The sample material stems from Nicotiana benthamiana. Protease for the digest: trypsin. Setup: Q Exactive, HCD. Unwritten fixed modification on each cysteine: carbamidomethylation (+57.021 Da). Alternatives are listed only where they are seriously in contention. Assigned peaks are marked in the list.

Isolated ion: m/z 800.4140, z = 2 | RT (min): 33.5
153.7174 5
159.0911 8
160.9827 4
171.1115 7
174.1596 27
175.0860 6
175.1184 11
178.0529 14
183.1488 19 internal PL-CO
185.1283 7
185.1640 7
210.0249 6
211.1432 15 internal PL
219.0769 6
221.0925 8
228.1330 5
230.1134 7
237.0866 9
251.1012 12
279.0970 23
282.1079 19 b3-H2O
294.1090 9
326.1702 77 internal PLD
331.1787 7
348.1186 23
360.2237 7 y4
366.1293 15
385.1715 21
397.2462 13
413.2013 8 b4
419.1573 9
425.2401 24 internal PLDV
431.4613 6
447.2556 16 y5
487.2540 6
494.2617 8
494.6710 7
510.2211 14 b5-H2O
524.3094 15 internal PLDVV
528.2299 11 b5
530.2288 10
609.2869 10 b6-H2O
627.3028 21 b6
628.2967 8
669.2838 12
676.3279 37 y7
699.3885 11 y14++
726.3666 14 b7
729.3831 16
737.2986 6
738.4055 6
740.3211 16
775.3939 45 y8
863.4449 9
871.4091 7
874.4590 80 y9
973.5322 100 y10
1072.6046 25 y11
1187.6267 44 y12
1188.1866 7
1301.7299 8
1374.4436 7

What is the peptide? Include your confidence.
DSPLDVVVVNDSGGVK, probability 0.99

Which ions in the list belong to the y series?
y4, y5, y7, y8, y9, y10, y11, y12 and y14.

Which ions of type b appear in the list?
b4, b5, b6 and b7.